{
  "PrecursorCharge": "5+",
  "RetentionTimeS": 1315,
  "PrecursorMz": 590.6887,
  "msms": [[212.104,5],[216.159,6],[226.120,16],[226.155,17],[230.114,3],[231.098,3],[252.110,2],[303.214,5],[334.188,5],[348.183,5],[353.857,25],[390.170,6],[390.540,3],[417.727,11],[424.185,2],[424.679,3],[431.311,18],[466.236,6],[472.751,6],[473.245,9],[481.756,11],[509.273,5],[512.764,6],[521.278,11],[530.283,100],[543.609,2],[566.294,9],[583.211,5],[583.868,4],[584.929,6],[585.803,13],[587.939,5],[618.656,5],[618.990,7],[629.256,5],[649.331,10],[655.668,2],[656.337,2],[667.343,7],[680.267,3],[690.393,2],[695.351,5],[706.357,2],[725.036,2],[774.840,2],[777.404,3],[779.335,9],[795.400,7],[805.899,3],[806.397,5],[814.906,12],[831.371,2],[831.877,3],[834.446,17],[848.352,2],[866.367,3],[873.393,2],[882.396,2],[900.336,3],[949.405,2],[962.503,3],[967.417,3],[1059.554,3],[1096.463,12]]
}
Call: VPHGDTGDSTEPKPDAGTQPQGSSGDKRK (probable, 90%)
Modifications: none; Chemical formula: C120H193N39O48; Calculated monoisotopic mass: 2948.3860 Da; Bond coverage: 13 of 28; Protein match: Thioredoxin domain-containing protein (NEMVEDRAFT_v1g237233, A7SG87); Residues the ladder does not order: V1-H3, G4-D8, P12-K13, P14-G17, T18-Q19, G22-S23, S24-D26, R28-K29
Peak identities: internal TQ-H2O 212.104 | y3(2+) 216.159 | internal QP 226.120 | internal PK 226.155 | internal TQ 230.114 | internal TE 231.098 | y2 303.214 | b3 334.188 | y10(3+) 353.857 | b8(2+) 390.170 | y8(2+) 417.727 | b9-H2O(2+) 424.679 | y3 431.311 | y9-H2O(2+) 472.751 | y9-NH3(2+) 473.245 | y9(2+) 481.756 | internal PKPDA 509.273 | y10-H2O(2+) 521.278 | y10(2+) 530.283 | y16(3+) 543.609 | internal PKPDAG 566.294 | y11-NH3(2+) 585.803 | y18(3+) 618.656 | y18(3+)+i 618.990 | y6 690.393 | y20(3+) 695.351 | b8 779.335 | y16-H2O(2+) 805.899 | y16-NH3(2+) 806.397 | y16(2+) 814.906 | b17(2+) 831.371 | b17(2+)+i 831.877 | y8 834.446 | b9-H2O 848.352 | b9 866.367 | b18-NH3(2+) 873.393 | b10-H2O 949.405 | y9 962.503 | b10 967.417 | y10 1059.554 | b11 1096.463

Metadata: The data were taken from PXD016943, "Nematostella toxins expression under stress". The sample derives from Nematostella vectensis. Sample conditions: material: whole polyps (3 females pooled); strain: North Carolina population; treatment: control (20 °C, normal conditions). Enzyme: trypsin. How were the spectra acquired? On Q Exactive, using HCD.